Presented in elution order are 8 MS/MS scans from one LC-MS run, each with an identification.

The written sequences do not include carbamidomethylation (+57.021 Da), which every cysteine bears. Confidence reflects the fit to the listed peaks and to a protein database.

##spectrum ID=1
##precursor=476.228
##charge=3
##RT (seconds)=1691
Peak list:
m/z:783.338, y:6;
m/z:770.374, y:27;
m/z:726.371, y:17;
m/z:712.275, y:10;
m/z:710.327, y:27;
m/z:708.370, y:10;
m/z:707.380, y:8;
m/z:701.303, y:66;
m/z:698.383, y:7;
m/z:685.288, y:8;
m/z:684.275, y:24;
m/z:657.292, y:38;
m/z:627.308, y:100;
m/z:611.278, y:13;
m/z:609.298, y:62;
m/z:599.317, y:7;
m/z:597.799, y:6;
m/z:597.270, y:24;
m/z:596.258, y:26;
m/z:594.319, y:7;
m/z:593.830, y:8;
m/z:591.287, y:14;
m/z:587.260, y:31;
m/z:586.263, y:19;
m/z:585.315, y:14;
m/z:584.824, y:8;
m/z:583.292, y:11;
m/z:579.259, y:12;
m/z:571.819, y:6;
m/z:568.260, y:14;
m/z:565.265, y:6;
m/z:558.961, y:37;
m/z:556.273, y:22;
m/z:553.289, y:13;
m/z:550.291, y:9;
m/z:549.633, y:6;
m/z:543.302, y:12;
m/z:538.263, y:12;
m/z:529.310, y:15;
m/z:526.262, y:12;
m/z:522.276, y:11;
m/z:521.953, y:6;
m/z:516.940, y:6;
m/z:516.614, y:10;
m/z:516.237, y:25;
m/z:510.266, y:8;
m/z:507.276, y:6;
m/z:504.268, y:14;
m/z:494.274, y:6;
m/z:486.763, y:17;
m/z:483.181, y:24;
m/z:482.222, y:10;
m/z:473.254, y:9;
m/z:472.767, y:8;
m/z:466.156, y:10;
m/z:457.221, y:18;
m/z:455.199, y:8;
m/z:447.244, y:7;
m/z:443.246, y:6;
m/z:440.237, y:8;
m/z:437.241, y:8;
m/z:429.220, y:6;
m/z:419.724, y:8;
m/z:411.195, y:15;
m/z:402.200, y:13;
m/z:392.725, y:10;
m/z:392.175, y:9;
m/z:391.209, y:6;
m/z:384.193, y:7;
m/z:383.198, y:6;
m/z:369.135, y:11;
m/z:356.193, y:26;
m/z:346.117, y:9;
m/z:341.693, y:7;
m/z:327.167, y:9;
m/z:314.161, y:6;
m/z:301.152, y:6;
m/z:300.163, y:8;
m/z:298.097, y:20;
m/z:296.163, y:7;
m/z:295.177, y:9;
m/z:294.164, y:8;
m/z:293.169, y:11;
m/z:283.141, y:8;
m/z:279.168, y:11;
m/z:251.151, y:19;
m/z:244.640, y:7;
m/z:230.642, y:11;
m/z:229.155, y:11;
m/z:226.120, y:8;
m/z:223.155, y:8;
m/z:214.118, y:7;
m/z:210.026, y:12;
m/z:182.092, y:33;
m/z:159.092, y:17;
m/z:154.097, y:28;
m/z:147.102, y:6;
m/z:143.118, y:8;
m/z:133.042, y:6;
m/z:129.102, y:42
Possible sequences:
1. DGKTPGAVNACHLS (confidence 0.99)
Formula: C58H95N19O21S | Calculated mass: 1425.6671 Da | Bond coverage: 7 of 13 | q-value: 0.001 | Protein: Lysozyme C (LYZ, P61626) | Residues: 85-98
Peak annotations:
b7	627.308
y6	701.303
b7-H2O	609.298
y5	587.260
b12-NH3²⁺	596.258
y3	356.193
y6-NH3	684.275
b6	556.273
b8	726.371
b4	402.200
b6-H2O	538.263
int ACH	369.135
b8-H2O	708.370
b5-NH3	482.222
y7-NH3²⁺	392.175
int TPGA	327.167
int NAC	346.117
b3-H2O	283.141
int PGA	226.120
int PGAVNA	510.266
a8	698.383
a7	599.317
b4-H2O	384.193
b3	301.152
b7²⁺	314.161
immonium C(cam)	133.042
y7-NH3	783.338

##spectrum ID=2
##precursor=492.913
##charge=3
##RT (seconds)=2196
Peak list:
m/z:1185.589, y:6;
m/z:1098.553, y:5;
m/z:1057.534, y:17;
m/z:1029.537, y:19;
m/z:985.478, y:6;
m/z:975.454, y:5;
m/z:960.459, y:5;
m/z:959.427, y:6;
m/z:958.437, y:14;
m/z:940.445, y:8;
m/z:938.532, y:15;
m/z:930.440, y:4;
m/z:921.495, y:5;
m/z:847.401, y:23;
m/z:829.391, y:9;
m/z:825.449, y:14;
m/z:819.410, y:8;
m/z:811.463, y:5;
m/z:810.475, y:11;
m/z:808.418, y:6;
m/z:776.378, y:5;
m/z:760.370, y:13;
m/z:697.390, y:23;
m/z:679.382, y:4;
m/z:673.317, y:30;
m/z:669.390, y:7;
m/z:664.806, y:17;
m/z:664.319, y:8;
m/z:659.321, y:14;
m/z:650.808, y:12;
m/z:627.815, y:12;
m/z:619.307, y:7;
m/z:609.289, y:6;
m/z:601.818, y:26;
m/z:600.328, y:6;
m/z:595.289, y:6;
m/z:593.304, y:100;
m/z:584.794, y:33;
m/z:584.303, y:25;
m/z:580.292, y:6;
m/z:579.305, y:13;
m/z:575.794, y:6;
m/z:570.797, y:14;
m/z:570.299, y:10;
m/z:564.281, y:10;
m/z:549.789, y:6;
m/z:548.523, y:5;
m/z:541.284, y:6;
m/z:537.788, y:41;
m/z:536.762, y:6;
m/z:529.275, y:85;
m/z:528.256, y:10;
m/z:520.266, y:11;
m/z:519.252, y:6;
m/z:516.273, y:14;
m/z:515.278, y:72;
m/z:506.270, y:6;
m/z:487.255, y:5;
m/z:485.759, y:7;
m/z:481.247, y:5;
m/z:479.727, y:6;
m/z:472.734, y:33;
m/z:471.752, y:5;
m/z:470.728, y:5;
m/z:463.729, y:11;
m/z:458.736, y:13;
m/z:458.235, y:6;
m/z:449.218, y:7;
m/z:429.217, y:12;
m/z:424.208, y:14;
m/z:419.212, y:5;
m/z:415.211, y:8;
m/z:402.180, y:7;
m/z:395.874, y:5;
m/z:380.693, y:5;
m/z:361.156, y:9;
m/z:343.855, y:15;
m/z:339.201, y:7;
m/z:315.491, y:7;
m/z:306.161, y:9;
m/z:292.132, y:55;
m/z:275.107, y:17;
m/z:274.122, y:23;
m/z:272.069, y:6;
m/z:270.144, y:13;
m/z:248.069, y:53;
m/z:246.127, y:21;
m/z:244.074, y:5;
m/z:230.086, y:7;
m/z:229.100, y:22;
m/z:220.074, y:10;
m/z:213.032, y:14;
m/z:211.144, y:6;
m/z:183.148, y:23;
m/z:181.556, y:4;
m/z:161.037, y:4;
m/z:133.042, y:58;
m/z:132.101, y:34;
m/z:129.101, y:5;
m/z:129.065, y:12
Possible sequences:
1. SCIKRDSPIQCI (confidence 0.99)
Formula: C60H105N19O20S2 | Calculated mass: 1475.7225 Da | Bond coverage: 8 of 11 | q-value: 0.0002 | Protein: Lactotransferrin (LTF, P02788) | Residues: 54-65
Peak annotations:
b10²⁺	593.304
b9²⁺	529.275
immonium C(cam)	133.042
y2	292.132
b2	248.069
y1	132.101
b8²⁺	472.734
b10-NH3²⁺	584.794
b11²⁺	673.317
b10-H2O²⁺	584.303
b7	847.401
int PI-CO	183.148
y2-H2O	274.122
b11-NH3²⁺	664.806
b9	1057.534
b7²⁺	424.208
b6	760.370
b8-H2O²⁺	463.729
b9-H2O²⁺	520.266
a2	220.074
b7-H2O	829.391
b3	361.156
b7-H2O²⁺	415.211
a7	819.410
b11-H2O²⁺	664.319
int PIQ	339.201
y3-H2O	402.180
int PI	211.144
y9-H2O²⁺	549.789
b10	1185.589
b6²⁺	380.693
y9-H2O	1098.553

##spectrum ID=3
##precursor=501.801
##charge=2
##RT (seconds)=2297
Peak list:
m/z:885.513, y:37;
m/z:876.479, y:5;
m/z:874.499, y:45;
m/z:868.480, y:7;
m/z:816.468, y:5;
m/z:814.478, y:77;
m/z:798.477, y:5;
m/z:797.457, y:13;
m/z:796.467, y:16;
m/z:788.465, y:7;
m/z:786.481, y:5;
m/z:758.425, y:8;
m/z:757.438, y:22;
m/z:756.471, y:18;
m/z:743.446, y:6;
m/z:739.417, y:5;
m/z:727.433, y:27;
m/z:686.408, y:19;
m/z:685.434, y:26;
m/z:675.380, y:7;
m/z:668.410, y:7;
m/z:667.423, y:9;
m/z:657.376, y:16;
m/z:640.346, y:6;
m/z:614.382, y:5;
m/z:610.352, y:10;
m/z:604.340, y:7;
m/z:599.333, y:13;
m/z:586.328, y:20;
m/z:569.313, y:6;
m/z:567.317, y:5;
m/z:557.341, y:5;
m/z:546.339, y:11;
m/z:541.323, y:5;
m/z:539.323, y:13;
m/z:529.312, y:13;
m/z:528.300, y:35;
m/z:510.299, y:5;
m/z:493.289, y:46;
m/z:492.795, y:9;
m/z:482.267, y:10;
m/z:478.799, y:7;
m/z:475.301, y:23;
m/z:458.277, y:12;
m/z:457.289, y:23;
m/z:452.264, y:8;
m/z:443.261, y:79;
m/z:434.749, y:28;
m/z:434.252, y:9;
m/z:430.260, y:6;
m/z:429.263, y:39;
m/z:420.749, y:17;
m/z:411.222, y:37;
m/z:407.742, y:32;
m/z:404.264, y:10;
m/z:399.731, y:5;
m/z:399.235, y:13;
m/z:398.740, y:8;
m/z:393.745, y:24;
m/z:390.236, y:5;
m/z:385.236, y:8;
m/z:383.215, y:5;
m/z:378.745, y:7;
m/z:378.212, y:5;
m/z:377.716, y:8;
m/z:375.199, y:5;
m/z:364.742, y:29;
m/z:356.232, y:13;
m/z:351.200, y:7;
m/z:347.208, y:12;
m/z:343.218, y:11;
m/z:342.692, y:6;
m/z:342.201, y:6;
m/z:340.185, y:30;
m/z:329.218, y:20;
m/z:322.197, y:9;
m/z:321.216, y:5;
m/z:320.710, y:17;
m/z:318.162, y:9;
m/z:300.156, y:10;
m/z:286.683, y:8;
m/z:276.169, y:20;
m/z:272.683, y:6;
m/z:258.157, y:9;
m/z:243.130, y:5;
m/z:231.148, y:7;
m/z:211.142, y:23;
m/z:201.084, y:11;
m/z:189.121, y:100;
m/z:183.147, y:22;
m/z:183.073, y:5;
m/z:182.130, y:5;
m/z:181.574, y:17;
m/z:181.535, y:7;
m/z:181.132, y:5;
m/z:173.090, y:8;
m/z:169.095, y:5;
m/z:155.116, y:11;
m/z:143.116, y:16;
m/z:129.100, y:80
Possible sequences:
1. KFKAPLEAV (confidence 0.99)
Formula: C48H79N11O12 | Calculated mass: 1001.5910 Da | Bond coverage: 8 of 8 | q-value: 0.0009 | Protein: Secretoglobin family 1D member 1 (SCGB1D1, O95968) | Residues: 48-56
Peak annotations:
y2	189.121
b8²⁺	443.261
b7	814.478
prec-NH3²⁺	493.289
y8	874.499
b8	885.513
int APLE	411.222
y5	528.300
b7²⁺	407.742
int PLE	340.185
b8-NH3²⁺	434.749
y7	727.433
b6	685.434
b4	475.301
int PL	211.142
b4-H2O	457.289
int PL-CO	183.147
b2	276.169
b7-H2O	796.467
b7-NH3	797.457
y6	599.333
int FKA	347.208
b4-NH3	458.277
b6²⁺	343.218
int EA	201.084
y3-H2O	300.156
b3	404.264
prec-H2O²⁺	492.795
b6-H2O	667.423
b2-H2O	258.157
b8-H2O²⁺	434.252
y3	318.162
b5²⁺	286.683
int EA-CO	173.090
b7-H2O²⁺	398.740
b6-NH3	668.410
b8-NH3	868.480
a7	786.481
int AP	169.095

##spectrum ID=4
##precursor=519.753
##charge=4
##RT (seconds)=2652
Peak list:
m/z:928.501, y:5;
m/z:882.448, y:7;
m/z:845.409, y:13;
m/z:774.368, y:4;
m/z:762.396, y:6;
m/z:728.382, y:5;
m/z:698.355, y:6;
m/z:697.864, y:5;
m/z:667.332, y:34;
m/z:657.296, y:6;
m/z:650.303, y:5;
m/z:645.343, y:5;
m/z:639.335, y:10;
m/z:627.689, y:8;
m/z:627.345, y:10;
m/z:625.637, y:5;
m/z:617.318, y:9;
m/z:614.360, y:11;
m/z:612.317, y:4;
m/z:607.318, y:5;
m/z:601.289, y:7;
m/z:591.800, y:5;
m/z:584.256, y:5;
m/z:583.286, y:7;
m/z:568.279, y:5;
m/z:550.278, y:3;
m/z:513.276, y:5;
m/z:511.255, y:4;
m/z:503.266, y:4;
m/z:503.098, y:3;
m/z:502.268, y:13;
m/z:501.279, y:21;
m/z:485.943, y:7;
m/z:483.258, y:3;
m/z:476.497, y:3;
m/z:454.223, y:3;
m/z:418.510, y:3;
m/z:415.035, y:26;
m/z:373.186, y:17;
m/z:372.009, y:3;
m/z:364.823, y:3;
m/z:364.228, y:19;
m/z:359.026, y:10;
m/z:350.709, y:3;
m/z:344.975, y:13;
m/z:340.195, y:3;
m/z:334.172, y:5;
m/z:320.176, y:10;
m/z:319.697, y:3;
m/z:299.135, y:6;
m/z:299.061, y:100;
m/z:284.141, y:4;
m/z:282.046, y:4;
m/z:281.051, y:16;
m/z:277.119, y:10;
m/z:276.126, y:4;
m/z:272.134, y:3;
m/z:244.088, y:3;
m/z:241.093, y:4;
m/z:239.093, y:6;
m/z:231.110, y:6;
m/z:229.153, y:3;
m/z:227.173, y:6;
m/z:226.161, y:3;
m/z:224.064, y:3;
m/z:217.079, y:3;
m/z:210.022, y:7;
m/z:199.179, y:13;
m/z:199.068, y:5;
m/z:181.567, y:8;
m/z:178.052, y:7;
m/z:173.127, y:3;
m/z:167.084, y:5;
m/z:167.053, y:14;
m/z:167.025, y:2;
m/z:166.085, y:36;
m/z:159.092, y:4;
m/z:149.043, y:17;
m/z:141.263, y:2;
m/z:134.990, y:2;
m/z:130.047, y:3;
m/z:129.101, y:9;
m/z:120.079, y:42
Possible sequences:
1. KGMHGGVPGGKQFIENGSEF (confidence 0.90)
Formula: C91H138N26O28S | Calculated mass: 2074.9895 Da | Bond coverage: 6 of 19 | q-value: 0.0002 | Protein: Extracellular glycoprotein lacritin (LACRT, Q9GZZ8) | Residues: 104-123
Peak annotations:
immonium F	120.079
y1	166.085
b7	667.332
a7	639.335
y2-H2O	277.119
b18-H2O²⁺	882.448
b15²⁺	762.396
b7-NH3	650.303
b7²⁺	334.172
b14²⁺	697.864
b5	511.255
b6-NH3²⁺	276.126
y15-H2O²⁺	774.368
b4	454.223
int PGGK	340.195

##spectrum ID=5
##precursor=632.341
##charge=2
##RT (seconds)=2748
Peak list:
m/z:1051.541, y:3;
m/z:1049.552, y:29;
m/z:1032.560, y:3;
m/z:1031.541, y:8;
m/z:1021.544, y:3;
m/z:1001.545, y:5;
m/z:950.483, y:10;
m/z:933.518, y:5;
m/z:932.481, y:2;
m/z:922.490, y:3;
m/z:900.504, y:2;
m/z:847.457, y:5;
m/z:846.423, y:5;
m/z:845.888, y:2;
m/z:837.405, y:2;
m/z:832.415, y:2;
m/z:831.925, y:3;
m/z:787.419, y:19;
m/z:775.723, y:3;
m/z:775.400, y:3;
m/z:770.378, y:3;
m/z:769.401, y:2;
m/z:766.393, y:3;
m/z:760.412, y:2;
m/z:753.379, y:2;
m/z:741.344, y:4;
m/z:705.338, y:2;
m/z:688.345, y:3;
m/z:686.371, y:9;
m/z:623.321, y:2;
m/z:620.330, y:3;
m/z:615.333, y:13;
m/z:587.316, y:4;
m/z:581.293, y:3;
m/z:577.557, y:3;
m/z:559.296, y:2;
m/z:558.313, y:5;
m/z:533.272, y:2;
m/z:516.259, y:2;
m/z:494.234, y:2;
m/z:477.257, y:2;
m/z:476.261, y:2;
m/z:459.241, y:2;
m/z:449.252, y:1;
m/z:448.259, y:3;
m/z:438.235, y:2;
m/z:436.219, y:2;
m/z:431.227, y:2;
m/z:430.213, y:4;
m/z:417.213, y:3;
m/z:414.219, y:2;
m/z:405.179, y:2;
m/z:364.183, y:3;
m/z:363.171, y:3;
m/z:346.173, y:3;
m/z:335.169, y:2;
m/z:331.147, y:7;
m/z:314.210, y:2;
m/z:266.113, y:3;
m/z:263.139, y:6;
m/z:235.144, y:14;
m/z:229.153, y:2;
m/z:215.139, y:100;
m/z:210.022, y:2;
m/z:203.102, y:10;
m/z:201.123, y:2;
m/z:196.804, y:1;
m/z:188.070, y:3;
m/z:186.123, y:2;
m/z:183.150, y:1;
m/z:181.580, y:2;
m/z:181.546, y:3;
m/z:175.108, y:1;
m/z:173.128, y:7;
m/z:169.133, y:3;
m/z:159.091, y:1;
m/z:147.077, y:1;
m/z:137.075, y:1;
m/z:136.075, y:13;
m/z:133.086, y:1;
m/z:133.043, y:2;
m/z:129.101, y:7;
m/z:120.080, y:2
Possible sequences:
1. VYTAGKCGLVPV (confidence 0.99)
Formula: C57H94N14O16S | Calculated mass: 1262.6693 Da | Bond coverage: 6 of 11 | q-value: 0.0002 | Protein: Lactotransferrin (LTF, P02788) | Residues: 418-429
Peak annotations:
y2	215.139
b10	1049.552
a2	235.144
immonium Y	136.075
b9	950.483
b10-H2O	1031.541
int CGL	331.147
b2	263.139
y10	1001.545
int CGLV	430.213
a9	922.490
b4-H2O	417.213
b6	620.330
b3	364.183
b3-H2O	346.173
y9	900.504
b9-H2O	932.481
b8	837.405
int GK	186.123
int KCGL	459.241
y3	314.210
immonium C(cam)	133.043

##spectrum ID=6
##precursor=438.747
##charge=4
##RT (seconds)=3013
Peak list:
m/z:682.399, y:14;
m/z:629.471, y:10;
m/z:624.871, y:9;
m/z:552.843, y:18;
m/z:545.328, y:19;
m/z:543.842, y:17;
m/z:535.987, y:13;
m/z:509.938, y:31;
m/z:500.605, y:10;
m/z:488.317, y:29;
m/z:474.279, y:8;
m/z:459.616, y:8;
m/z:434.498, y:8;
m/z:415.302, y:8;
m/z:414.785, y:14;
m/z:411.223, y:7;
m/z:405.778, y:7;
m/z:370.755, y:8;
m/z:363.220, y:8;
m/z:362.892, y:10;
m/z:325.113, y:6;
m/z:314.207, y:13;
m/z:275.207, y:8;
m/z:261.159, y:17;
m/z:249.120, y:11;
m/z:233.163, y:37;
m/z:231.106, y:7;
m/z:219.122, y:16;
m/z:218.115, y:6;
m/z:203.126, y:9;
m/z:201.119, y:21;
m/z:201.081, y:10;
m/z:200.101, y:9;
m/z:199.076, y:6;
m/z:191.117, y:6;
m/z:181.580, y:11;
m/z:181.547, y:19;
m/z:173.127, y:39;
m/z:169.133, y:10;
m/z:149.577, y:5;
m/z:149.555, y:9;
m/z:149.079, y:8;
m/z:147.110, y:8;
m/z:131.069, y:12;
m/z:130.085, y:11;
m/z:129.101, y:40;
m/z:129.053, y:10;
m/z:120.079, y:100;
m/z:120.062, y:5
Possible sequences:
1. FIENGSEFAQKLLKK (confidence 0.99)
Formula: C81H130N20O23 | Calculated mass: 1750.9618 Da | Bond coverage: 8 of 14 | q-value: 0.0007 | Protein: Extracellular glycoprotein lacritin (LACRT, Q9GZZ8) | Residues: 116-130
Peak annotations:
immonium F	120.079
y1-H2O	129.101
a2	233.163
y8²⁺	488.317
y9²⁺	552.843
b2	261.159
y9-H2O²⁺	543.842
y7²⁺	414.785
y1-NH3	130.085
y5	629.471
int AQ	200.101
y11²⁺	624.871
y2	275.207
prec-NH3⁴⁺	434.498
y1	147.110
y6-NH3²⁺	370.755

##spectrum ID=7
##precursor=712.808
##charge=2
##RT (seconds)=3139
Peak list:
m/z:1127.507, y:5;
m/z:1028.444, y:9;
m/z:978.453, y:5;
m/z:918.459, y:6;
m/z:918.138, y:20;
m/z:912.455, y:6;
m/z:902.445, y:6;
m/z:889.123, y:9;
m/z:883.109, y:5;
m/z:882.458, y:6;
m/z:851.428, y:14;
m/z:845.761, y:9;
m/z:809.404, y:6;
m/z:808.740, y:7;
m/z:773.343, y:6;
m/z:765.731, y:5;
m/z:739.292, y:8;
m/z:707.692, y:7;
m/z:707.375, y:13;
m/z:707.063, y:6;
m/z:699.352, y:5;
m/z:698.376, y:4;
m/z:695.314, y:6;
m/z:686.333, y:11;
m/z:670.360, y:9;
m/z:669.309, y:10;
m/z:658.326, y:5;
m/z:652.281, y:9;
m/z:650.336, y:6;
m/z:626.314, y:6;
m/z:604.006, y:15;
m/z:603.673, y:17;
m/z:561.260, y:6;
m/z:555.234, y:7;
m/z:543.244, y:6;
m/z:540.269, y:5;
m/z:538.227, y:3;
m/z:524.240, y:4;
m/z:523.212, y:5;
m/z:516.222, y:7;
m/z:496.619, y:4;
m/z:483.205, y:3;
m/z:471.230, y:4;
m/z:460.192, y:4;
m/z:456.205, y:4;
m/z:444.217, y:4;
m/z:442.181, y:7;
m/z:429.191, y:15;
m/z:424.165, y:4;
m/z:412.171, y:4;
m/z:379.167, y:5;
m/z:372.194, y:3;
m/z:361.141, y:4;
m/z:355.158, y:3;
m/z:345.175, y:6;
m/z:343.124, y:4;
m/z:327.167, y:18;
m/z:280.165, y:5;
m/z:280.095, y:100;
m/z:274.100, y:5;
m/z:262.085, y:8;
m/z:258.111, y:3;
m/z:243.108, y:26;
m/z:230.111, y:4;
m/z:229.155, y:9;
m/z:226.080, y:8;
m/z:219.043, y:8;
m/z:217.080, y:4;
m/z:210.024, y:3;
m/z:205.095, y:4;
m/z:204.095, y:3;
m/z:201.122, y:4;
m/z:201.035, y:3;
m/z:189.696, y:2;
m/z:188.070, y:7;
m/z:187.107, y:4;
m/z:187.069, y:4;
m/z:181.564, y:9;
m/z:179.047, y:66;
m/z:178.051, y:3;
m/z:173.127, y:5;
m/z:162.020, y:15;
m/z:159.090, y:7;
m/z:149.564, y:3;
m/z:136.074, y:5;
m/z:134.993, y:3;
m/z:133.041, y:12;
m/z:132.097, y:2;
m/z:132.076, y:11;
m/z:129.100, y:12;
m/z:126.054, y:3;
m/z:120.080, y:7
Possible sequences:
1. NQWSGLSEGSVTC (confidence 0.99)
Formula: C58H89N17O23S | Calculated mass: 1423.6038 Da | Bond coverage: 9 of 12 | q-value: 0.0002 | Protein: Lactotransferrin (LTF, P02788) | Residues: 378-390
Peak annotations:
y2	280.095
y1	179.047
b2	243.108
b3	429.191
immonium C(cam)	133.041
b6	686.333
b6-NH3	669.309
b10-H2O	1028.444
y2-H2O	262.085
y7	739.292
b2-NH3	226.080
immonium W	159.090
b5-H2O	555.234
b4	516.222
b7	773.343
int SGLS	345.175
b11-H2O	1127.507
y5	523.212
int SEG	274.100
y3	379.167
a6	658.326

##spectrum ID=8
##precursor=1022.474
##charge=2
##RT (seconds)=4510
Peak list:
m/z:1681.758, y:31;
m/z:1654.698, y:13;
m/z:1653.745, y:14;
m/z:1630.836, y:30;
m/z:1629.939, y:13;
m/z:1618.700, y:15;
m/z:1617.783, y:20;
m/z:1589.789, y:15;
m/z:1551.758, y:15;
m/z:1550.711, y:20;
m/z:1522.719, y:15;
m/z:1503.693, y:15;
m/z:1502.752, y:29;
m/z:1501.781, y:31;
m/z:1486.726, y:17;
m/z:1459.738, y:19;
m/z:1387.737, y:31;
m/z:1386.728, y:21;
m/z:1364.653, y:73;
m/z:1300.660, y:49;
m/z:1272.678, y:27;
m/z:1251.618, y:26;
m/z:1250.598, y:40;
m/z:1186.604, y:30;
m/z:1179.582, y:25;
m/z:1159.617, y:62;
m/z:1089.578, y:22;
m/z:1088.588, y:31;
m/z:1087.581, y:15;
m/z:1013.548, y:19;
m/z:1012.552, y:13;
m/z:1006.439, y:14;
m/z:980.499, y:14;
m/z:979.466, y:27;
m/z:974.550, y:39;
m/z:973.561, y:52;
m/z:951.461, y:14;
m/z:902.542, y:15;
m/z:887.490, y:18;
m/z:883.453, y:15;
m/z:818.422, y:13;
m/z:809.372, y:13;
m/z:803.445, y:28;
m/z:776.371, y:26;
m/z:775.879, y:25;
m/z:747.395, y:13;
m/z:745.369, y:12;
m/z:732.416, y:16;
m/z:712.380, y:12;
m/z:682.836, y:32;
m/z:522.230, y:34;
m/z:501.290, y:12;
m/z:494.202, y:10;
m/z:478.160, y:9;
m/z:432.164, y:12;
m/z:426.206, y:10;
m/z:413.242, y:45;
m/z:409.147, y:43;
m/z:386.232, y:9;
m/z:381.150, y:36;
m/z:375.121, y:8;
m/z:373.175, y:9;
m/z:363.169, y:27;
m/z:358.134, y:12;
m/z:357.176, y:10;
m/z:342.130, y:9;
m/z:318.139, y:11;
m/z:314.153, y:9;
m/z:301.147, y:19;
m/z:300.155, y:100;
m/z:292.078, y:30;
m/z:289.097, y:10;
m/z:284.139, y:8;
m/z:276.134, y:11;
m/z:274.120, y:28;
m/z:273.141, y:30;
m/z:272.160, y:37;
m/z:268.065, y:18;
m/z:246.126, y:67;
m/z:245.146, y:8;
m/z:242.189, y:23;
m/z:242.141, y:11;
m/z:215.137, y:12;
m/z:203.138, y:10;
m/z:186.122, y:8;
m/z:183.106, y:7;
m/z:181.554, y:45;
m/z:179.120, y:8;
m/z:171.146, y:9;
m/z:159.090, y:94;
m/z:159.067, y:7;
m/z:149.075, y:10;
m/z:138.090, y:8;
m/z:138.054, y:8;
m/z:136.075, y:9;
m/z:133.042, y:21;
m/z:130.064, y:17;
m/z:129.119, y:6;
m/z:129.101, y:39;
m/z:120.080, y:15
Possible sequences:
1. LGM(ox)DGYRGISLANWMCLA (confidence 0.90)
Formula: C88H138N24O26S3 | Calculated mass: 2042.9376 Da | Bond coverage: 8 of 17 | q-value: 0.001 | Protein: Lysozyme C (LYZ, P61626) | Residues: 33-50
Peak annotations:
immonium W	159.090
b13	1364.653
b13-CH4SO	1300.660
b12	1250.598
b13²⁺	682.836
b15	1681.758
b9	979.466
y3	363.169
b11	1179.582
b14²⁺	775.879
immonium C(cam)	133.042
b15-CH4SO	1617.783
b14	1550.711
b7	809.372
y4	494.202
y2	203.138
immonium Y	136.075

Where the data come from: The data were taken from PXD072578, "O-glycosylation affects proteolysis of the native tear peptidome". The sample derives from Homo sapiens. Protease digestion: not performed. Mass spectrometer: Orbitrap Eclipse. Fragmentation method: HCD.